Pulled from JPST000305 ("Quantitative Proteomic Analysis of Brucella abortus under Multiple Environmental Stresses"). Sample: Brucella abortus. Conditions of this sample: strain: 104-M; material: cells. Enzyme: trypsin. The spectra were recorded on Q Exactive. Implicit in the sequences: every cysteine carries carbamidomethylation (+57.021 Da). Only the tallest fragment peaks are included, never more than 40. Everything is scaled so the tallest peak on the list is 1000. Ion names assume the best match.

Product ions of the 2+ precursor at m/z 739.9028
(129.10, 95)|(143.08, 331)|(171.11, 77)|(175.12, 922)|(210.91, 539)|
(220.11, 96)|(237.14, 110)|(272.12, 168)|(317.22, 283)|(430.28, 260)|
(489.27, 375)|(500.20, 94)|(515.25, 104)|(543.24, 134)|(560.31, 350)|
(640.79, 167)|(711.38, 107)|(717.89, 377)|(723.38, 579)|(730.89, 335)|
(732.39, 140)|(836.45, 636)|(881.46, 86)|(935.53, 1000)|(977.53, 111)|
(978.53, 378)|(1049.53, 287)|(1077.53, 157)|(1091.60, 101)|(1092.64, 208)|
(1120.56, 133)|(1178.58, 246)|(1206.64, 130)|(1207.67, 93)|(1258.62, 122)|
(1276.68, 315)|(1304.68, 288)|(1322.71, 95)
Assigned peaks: nothing assigned
Call: no reliable match